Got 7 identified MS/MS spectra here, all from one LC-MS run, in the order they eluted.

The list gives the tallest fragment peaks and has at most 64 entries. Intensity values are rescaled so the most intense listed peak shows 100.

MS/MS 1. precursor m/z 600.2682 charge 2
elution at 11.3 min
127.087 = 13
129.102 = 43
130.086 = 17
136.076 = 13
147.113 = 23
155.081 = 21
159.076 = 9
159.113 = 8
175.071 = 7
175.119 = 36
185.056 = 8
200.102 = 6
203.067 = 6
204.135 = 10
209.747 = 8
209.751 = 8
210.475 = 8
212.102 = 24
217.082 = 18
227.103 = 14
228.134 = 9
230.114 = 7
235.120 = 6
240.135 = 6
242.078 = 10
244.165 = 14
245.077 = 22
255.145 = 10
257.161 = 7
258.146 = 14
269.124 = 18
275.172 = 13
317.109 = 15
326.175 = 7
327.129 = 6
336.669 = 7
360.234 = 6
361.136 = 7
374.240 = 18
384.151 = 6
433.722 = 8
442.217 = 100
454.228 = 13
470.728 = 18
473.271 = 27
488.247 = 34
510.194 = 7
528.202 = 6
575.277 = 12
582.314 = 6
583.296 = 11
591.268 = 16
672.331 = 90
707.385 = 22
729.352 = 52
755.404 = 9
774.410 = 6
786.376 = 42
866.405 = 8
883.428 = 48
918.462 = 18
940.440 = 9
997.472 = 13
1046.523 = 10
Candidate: DSGGPGGPSPSER, probability 99%
Peak identities:
127.087 = 13 GP-CO internal
129.102 = 43 unassigned
130.086 = 17 unassigned
136.076 = 13 unassigned
147.113 = 23 unassigned
155.081 = 21 GP internal
159.076 = 9 unassigned
159.113 = 8 unassigned
175.071 = 7 a2
175.119 = 36 y1
185.056 = 8 b2-H2O
200.102 = 6 unassigned
203.067 = 6 b2
204.135 = 10 unassigned
209.747 = 8 unassigned
209.751 = 8 unassigned
210.475 = 8 unassigned
212.102 = 24 GGP internal
217.082 = 18 SE internal
227.103 = 14 unassigned
228.134 = 9 unassigned
230.114 = 7 unassigned
235.120 = 6 unassigned
240.135 = 6 unassigned
242.078 = 10 b3-H2O
244.165 = 14 unassigned
245.077 = 22 unassigned
255.145 = 10 unassigned
257.161 = 7 unassigned
258.146 = 14 unassigned
269.124 = 18 GGPG internal
275.172 = 13 unassigned
317.109 = 15 b4
326.175 = 7 unassigned
327.129 = 6 unassigned
336.669 = 7 y6++
360.234 = 6 unassigned
361.136 = 7 unassigned
374.240 = 18 unassigned
384.151 = 6 unassigned
433.722 = 8 unassigned
442.217 = 100 y9++
454.228 = 13 unassigned
470.728 = 18 y10++
473.271 = 27 unassigned
488.247 = 34 y4
510.194 = 7 b7-H2O
528.202 = 6 b7
575.277 = 12 y5
582.314 = 6 unassigned
583.296 = 11 unassigned
591.268 = 16 prec-H2O++
672.331 = 90 y6
707.385 = 22 unassigned
729.352 = 52 y7
755.404 = 9 unassigned
774.410 = 6 unassigned
786.376 = 42 y8
866.405 = 8 y9-NH3
883.428 = 48 y9
918.462 = 18 unassigned
940.440 = 9 y10
997.472 = 13 y11
1046.523 = 10 unassigned

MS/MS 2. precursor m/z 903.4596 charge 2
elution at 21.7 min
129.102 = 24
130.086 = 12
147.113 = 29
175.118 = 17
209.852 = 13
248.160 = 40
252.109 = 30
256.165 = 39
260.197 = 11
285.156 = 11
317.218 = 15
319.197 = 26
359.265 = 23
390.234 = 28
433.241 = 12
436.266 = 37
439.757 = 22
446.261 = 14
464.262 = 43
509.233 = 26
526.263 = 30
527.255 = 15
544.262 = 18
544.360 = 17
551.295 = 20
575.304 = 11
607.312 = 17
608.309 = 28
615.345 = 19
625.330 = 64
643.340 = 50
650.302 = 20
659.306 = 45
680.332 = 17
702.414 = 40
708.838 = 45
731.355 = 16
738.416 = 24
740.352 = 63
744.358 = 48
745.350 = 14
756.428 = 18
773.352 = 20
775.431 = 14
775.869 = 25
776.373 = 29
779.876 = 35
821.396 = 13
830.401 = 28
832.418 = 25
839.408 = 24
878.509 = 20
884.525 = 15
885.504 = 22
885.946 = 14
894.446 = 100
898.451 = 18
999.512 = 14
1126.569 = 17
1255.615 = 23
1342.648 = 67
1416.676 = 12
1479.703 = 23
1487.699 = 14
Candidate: AALAHSEEVTASQVAATK with a sodium ion in place of a proton (+21.982 Da) (unlocalised), probability 90%
Peak identities:
129.102 = 24 y1-H2O
130.086 = 12 y1-NH3
147.113 = 29 y1
175.118 = 17 unassigned
209.852 = 13 unassigned
248.160 = 40 y2
252.109 = 30 unassigned
256.165 = 39 b3
260.197 = 11 unassigned
285.156 = 11 unassigned
317.218 = 15 unassigned
319.197 = 26 y3
359.265 = 23 unassigned
390.234 = 28 y4
433.241 = 12 unassigned
436.266 = 37 a5
439.757 = 22 unassigned
446.261 = 14 unassigned
464.262 = 43 b5
509.233 = 26 unassigned
526.263 = 30 unassigned
527.255 = 15 unassigned
544.262 = 18 unassigned
544.360 = 17 unassigned
551.295 = 20 b6
575.304 = 11 unassigned
607.312 = 17 unassigned
608.309 = 28 unassigned
615.345 = 19 unassigned
625.330 = 64 unassigned
643.340 = 50 unassigned
650.302 = 20 b13-H2O++
659.306 = 45 b13++
680.332 = 17 b7
702.414 = 40 unassigned
708.838 = 45 b14++
731.355 = 16 y14-H2O++
738.416 = 24 unassigned
740.352 = 63 y14++
744.358 = 48 b15++
745.350 = 14 unassigned
756.428 = 18 unassigned
773.352 = 20 unassigned
775.431 = 14 y8
775.869 = 25 y15++
776.373 = 29 y15++ M+1
779.876 = 35 b16++
821.396 = 13 b17-H2O++
830.401 = 28 b17++
832.418 = 25 y16++
839.408 = 24 unassigned
878.509 = 20 unassigned
884.525 = 15 unassigned
885.504 = 22 unassigned
885.946 = 14 unassigned
894.446 = 100 prec-H2O++
898.451 = 18 unassigned
999.512 = 14 unassigned
1126.569 = 17 y11
1255.615 = 23 y12
1342.648 = 67 y13
1416.676 = 12 b14
1479.703 = 23 y14
1487.699 = 14 b15

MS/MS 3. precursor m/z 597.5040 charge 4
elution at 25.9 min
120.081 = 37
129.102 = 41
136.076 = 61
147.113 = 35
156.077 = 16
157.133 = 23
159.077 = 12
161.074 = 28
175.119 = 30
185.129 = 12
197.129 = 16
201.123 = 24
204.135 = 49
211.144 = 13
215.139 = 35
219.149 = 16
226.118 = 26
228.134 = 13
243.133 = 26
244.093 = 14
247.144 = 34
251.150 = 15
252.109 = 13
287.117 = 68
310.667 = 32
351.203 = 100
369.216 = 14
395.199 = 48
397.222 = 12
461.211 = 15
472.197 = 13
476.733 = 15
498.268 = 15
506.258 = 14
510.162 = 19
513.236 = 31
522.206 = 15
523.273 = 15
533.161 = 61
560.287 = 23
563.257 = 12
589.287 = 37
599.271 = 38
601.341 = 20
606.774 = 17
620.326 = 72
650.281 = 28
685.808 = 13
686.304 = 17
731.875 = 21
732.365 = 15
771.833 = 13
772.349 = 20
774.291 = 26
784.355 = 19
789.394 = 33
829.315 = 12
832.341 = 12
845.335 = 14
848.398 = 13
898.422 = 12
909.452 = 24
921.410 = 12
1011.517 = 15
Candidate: GMGGHGYGGAGDASSGFHGGHFVHM, probability 90%
Peak identities:
120.081 = 37 imm F
129.102 = 41 unassigned
136.076 = 61 imm Y
147.113 = 35 unassigned
156.077 = 16 unassigned
157.133 = 23 unassigned
159.077 = 12 unassigned
161.074 = 28 a2
175.119 = 30 unassigned
185.129 = 12 unassigned
197.129 = 16 unassigned
201.123 = 24 unassigned
204.135 = 49 unassigned
211.144 = 13 unassigned
215.139 = 35 unassigned
219.149 = 16 unassigned
226.118 = 26 unassigned
228.134 = 13 unassigned
243.133 = 26 unassigned
244.093 = 14 AGD internal
247.144 = 34 unassigned
251.150 = 15 unassigned
252.109 = 13 GGH internal
287.117 = 68 y2
310.667 = 32 unassigned
351.203 = 100 unassigned
369.216 = 14 unassigned
395.199 = 48 unassigned
397.222 = 12 unassigned
461.211 = 15 y8++
472.197 = 13 unassigned
476.733 = 15 unassigned
498.268 = 15 unassigned
506.258 = 14 unassigned
510.162 = 19 unassigned
513.236 = 31 unassigned
522.206 = 15 unassigned
523.273 = 15 unassigned
533.161 = 61 unassigned
560.287 = 23 unassigned
563.257 = 12 y10++
589.287 = 37 unassigned
599.271 = 38 unassigned
601.341 = 20 unassigned
606.774 = 17 y11++
620.326 = 72 unassigned
650.281 = 28 y12++
685.808 = 13 y13++
686.304 = 17 y13++ M+1
731.875 = 21 unassigned
732.365 = 15 unassigned
771.833 = 13 y15++
772.349 = 20 unassigned
774.291 = 26 b9
784.355 = 19 y7
789.394 = 33 unassigned
829.315 = 12 unassigned
832.341 = 12 unassigned
845.335 = 14 b10
848.398 = 13 unassigned
898.422 = 12 unassigned
909.452 = 24 unassigned
921.410 = 12 y8
1011.517 = 15 unassigned

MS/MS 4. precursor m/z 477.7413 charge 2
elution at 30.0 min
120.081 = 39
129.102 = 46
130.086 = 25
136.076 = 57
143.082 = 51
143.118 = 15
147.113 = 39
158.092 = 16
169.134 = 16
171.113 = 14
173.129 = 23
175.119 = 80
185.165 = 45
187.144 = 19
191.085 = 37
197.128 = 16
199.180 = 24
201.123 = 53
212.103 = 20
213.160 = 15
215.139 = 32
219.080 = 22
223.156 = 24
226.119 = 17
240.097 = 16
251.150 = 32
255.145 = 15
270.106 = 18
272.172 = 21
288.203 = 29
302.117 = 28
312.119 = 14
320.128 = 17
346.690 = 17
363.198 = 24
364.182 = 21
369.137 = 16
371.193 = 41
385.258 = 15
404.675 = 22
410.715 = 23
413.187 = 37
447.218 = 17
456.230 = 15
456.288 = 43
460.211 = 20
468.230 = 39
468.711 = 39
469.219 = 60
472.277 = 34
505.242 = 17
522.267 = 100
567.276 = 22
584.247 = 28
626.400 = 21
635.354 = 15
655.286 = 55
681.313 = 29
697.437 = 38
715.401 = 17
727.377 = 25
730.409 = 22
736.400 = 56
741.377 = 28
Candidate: SMTLPSYR, probability 95%
Peak identities:
120.081 = 39 unassigned
129.102 = 46 unassigned
130.086 = 25 unassigned
136.076 = 57 imm Y
143.082 = 51 unassigned
143.118 = 15 unassigned
147.113 = 39 unassigned
158.092 = 16 y1-NH3
169.134 = 16 unassigned
171.113 = 14 unassigned
173.129 = 23 unassigned
175.119 = 80 y1
185.165 = 45 unassigned
187.144 = 19 unassigned
191.085 = 37 a2
197.128 = 16 unassigned
199.180 = 24 unassigned
201.123 = 53 unassigned
212.103 = 20 unassigned
213.160 = 15 unassigned
215.139 = 32 unassigned
219.080 = 22 b2
223.156 = 24 unassigned
226.119 = 17 unassigned
240.097 = 16 unassigned
251.150 = 32 unassigned
255.145 = 15 unassigned
270.106 = 18 unassigned
272.172 = 21 unassigned
288.203 = 29 unassigned
302.117 = 28 b3-H2O
312.119 = 14 unassigned
320.128 = 17 b3
346.690 = 17 unassigned
363.198 = 24 unassigned
364.182 = 21 unassigned
369.137 = 16 unassigned
371.193 = 41 unassigned
385.258 = 15 unassigned
404.675 = 22 unassigned
410.715 = 23 unassigned
413.187 = 37 unassigned
447.218 = 17 unassigned
456.230 = 15 unassigned
456.288 = 43 unassigned
460.211 = 20 unassigned
468.230 = 39 unassigned
468.711 = 39 unassigned
469.219 = 60 unassigned
472.277 = 34 unassigned
505.242 = 17 y4-NH3
522.267 = 100 y4
567.276 = 22 unassigned
584.247 = 28 unassigned
626.400 = 21 unassigned
635.354 = 15 y5
655.286 = 55 unassigned
681.313 = 29 unassigned
697.437 = 38 unassigned
715.401 = 17 unassigned
727.377 = 25 unassigned
730.409 = 22 unassigned
736.400 = 56 y6
741.377 = 28 unassigned

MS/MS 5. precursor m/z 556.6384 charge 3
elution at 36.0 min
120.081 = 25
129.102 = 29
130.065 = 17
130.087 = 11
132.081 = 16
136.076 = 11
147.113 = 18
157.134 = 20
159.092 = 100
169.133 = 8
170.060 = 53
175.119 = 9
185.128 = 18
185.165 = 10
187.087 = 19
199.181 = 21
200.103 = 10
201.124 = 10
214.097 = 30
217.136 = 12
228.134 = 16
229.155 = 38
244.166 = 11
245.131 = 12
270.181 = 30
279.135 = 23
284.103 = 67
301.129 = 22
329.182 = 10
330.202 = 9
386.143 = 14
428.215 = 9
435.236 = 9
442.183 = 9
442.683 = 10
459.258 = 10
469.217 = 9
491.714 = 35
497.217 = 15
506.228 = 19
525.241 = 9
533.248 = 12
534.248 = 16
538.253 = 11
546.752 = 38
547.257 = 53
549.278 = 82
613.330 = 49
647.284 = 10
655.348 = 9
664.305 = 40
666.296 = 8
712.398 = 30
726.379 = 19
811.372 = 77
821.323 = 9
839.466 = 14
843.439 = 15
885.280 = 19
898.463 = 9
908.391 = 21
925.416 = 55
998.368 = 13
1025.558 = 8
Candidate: IAAQTSASVLAEELHK, probability 90%
Peak identities:
120.081 = 25 unassigned
129.102 = 29 y1-H2O
130.065 = 17 unassigned
130.087 = 11 y1-NH3
132.081 = 16 unassigned
136.076 = 11 unassigned
147.113 = 18 y1
157.134 = 20 a2
159.092 = 100 unassigned
169.133 = 8 unassigned
170.060 = 53 unassigned
175.119 = 9 unassigned
185.128 = 18 b2
185.165 = 10 unassigned
187.087 = 19 unassigned
199.181 = 21 unassigned
200.103 = 10 unassigned
201.124 = 10 unassigned
214.097 = 30 unassigned
217.136 = 12 unassigned
228.134 = 16 unassigned
229.155 = 38 unassigned
244.166 = 11 unassigned
245.131 = 12 unassigned
270.181 = 30 unassigned
279.135 = 23 unassigned
284.103 = 67 unassigned
301.129 = 22 unassigned
329.182 = 10 unassigned
330.202 = 9 unassigned
386.143 = 14 unassigned
428.215 = 9 unassigned
435.236 = 9 unassigned
442.183 = 9 unassigned
442.683 = 10 unassigned
459.258 = 10 unassigned
469.217 = 9 unassigned
491.714 = 35 unassigned
497.217 = 15 unassigned
506.228 = 19 unassigned
525.241 = 9 unassigned
533.248 = 12 unassigned
534.248 = 16 unassigned
538.253 = 11 unassigned
546.752 = 38 unassigned
547.257 = 53 unassigned
549.278 = 82 unassigned
613.330 = 49 unassigned
647.284 = 10 unassigned
655.348 = 9 y5
664.305 = 40 unassigned
666.296 = 8 unassigned
712.398 = 30 unassigned
726.379 = 19 y6
811.372 = 77 unassigned
821.323 = 9 unassigned
839.466 = 14 y7
843.439 = 15 unassigned
885.280 = 19 unassigned
898.463 = 9 unassigned
908.391 = 21 unassigned
925.416 = 55 unassigned
998.368 = 13 unassigned
1025.558 = 8 y9

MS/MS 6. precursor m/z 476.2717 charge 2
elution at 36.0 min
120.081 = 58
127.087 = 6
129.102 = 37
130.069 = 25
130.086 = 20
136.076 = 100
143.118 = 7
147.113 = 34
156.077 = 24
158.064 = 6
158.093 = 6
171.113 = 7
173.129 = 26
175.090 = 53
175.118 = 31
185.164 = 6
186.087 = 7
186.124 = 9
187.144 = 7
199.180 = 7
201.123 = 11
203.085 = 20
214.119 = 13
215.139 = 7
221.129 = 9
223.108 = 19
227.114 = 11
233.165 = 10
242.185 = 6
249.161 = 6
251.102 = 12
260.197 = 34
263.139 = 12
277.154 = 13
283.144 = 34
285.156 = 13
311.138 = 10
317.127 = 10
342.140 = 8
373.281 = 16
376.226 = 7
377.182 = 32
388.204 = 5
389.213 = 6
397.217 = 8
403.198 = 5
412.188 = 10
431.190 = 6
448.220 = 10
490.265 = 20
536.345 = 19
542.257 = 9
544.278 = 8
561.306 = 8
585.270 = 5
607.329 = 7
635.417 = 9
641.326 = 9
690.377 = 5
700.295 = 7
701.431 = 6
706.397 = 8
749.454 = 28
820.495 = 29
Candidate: MANVYLIK, probability 99%
Peak identities:
120.081 = 58 unassigned
127.087 = 6 unassigned
129.102 = 37 y1-H2O
130.069 = 25 unassigned
130.086 = 20 y1-NH3
136.076 = 100 imm Y
143.118 = 7 unassigned
147.113 = 34 y1
156.077 = 24 unassigned
158.064 = 6 unassigned
158.093 = 6 unassigned
171.113 = 7 unassigned
173.129 = 26 unassigned
175.090 = 53 a2
175.118 = 31 unassigned
185.164 = 6 unassigned
186.087 = 7 unassigned
186.124 = 9 unassigned
187.144 = 7 unassigned
199.180 = 7 unassigned
201.123 = 11 unassigned
203.085 = 20 b2
214.119 = 13 unassigned
215.139 = 7 unassigned
221.129 = 9 unassigned
223.108 = 19 unassigned
227.114 = 11 unassigned
233.165 = 10 unassigned
242.185 = 6 y2-H2O
249.161 = 6 unassigned
251.102 = 12 unassigned
260.197 = 34 y2
263.139 = 12 unassigned
277.154 = 13 unassigned
283.144 = 34 unassigned
285.156 = 13 ANV internal
311.138 = 10 unassigned
317.127 = 10 b3
342.140 = 8 unassigned
373.281 = 16 y3
376.226 = 7 VYL internal
377.182 = 32 NVY internal
388.204 = 5 unassigned
389.213 = 6 unassigned
397.217 = 8 unassigned
403.198 = 5 unassigned
412.188 = 10 unassigned
431.190 = 6 unassigned
448.220 = 10 ANVY internal
490.265 = 20 NVYL internal
536.345 = 19 y4
542.257 = 9 unassigned
544.278 = 8 unassigned
561.306 = 8 unassigned
585.270 = 5 unassigned
607.329 = 7 unassigned
635.417 = 9 y5
641.326 = 9 unassigned
690.377 = 5 unassigned
700.295 = 7 unassigned
701.431 = 6 unassigned
706.397 = 8 unassigned
749.454 = 28 y6
820.495 = 29 y7

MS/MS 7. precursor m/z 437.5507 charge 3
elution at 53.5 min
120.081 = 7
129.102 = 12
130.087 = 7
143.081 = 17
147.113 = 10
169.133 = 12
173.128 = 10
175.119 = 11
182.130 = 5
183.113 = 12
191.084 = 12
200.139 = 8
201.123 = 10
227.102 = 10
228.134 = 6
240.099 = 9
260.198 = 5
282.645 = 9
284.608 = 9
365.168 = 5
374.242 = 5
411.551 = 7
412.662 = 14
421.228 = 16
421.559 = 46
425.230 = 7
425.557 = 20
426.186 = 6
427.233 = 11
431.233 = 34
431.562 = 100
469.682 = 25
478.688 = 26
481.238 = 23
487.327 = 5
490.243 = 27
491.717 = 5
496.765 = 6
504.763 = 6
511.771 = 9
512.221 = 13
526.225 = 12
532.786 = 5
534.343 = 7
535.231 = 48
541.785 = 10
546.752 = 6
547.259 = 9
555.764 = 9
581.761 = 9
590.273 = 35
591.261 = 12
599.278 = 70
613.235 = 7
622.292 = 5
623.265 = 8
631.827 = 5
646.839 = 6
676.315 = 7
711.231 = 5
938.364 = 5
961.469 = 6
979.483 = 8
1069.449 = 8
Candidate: ISMPEIDLNLK + a calcium ion in place of two protons (+37.947 Da) (site open), probability 90%
Peak identities:
120.081 = 7 unassigned
129.102 = 12 y1-H2O
130.087 = 7 y1-NH3
143.081 = 17 unassigned
147.113 = 10 y1
169.133 = 12 unassigned
173.128 = 10 a2
175.119 = 11 unassigned
182.130 = 5 unassigned
183.113 = 12 b2-H2O
191.084 = 12 unassigned
200.139 = 8 unassigned
201.123 = 10 b2
227.102 = 10 unassigned
228.134 = 6 unassigned
240.099 = 9 unassigned
260.198 = 5 y2
282.645 = 9 unassigned
284.608 = 9 unassigned
365.168 = 5 unassigned
374.242 = 5 y3
411.551 = 7 unassigned
412.662 = 14 unassigned
421.228 = 16 unassigned
421.559 = 46 unassigned
425.230 = 7 unassigned
425.557 = 20 unassigned
426.186 = 6 unassigned
427.233 = 11 unassigned
431.233 = 34 unassigned
431.562 = 100 unassigned
469.682 = 25 unassigned
478.688 = 26 unassigned
481.238 = 23 y8-H2O++
487.327 = 5 y4
490.243 = 27 y8++
491.717 = 5 unassigned
496.765 = 6 unassigned
504.763 = 6 unassigned
511.771 = 9 unassigned
512.221 = 13 unassigned
526.225 = 12 unassigned
532.786 = 5 unassigned
534.343 = 7 unassigned
535.231 = 48 unassigned
541.785 = 10 unassigned
546.752 = 6 y9-H2O++
547.259 = 9 y9-NH3++
555.764 = 9 y9++
581.761 = 9 unassigned
590.273 = 35 y10-H2O++
591.261 = 12 unassigned
599.278 = 70 y10++
613.235 = 7 unassigned
622.292 = 5 y5-H2O
623.265 = 8 y5-NH3
631.827 = 5 unassigned
646.839 = 6 unassigned
676.315 = 7 unassigned
711.231 = 5 unassigned
938.364 = 5 unassigned
961.469 = 6 y8-H2O
979.483 = 8 y8
1069.449 = 8 unassigned

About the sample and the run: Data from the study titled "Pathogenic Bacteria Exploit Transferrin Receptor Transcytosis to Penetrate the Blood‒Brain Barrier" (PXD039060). Source species: Homo sapiens. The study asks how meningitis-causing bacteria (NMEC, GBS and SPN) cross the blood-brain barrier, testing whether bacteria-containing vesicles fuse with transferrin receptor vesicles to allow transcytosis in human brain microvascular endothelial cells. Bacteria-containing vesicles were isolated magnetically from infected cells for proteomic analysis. Sample details: strain: HBMEC (human brain microvascular endothelial cells). Protease used: trypsin. Fragmentation was carried out by HCD, with Q Exactive HF as the instrument.